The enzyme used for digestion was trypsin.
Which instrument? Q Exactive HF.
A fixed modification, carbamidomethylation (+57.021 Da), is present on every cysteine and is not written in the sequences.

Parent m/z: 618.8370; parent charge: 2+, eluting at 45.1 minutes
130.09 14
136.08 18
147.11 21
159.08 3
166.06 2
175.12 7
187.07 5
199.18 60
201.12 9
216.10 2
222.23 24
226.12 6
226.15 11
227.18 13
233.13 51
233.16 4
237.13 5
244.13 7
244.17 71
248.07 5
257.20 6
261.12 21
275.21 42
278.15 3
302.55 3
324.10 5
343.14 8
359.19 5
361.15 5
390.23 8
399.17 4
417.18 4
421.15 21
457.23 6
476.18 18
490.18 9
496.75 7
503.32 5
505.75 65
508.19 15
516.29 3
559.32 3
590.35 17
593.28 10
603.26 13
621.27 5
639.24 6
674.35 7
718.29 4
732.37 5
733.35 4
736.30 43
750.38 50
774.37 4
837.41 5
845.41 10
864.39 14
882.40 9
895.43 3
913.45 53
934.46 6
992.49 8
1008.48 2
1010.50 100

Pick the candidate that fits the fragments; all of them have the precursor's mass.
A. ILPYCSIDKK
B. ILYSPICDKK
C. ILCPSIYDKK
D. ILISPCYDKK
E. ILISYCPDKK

Choice A, ILPYCSIDKK.

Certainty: high
Interpreted peaks: 130.09 = y1-NH3; 136.08 = Y immonium; 147.11 = y1; 199.18 = a2; 201.12 = internal-SI; 227.18 = b2; 233.13 = internal-PY-CO; 244.13 = internal-DK; 248.07 = internal-CS; 257.20 = y2-H2O; 261.12 = internal-PY; 275.21 = y2; 324.10 = internal-YC; 343.14 = internal-CSI-H2O; 361.15 = internal-CSI; 390.23 = y3; 421.15 = internal-PYC; 457.23 = y7++; 476.18 = internal-CSID; 496.75 = y8-H2O++; 503.32 = y4; 505.75 = y8++; 508.19 = internal-PYCS; 590.35 = y5; 621.27 = internal-PYCSI; 732.37 = y6-H2O; 733.35 = y6-NH3; 736.30 = internal-PYCSID; 750.38 = y6; 895.43 = y7-H2O; 913.45 = y7; 992.49 = y8-H2O; 1010.50 = y8